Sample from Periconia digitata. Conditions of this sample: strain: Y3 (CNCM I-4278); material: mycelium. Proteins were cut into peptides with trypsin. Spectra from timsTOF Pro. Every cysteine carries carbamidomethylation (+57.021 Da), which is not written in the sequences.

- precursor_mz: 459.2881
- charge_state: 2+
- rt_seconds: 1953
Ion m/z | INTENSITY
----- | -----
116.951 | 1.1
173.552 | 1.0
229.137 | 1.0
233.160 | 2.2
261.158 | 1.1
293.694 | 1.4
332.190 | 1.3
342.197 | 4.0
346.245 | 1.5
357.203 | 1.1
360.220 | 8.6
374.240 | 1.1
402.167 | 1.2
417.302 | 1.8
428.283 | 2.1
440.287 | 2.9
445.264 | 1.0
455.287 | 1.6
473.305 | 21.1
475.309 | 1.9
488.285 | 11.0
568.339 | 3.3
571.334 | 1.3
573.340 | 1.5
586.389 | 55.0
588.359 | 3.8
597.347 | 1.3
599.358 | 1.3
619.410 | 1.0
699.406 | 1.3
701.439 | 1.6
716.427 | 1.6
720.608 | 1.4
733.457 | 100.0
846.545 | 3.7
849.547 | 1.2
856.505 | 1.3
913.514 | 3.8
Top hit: ALFIINVK
P(correct): 99%
Mods: none
Molecular formula: C45H76N10O10
Precursor mass error: -14.1 ppm
Bond coverage: 5 of 7
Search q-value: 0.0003
Source protein: DUF2433 domain-containing protein (PDIGIT_LOCUS5062, A0A9W4XHE6)
Protein positions: 537-544
Protein's organism: Periconia digitata
Measured neutral mass: 916.562 Da
Order taken from the database: N6-K8
Labelled peaks:
261.158  int LF
293.694  y5 2+
332.190  b3
360.220  y3
374.240  int LFI
440.287  int IINV
473.305  y4
488.285  int FIIN
586.389  y5
716.427  y6-NH3
733.457  y6
846.545  y7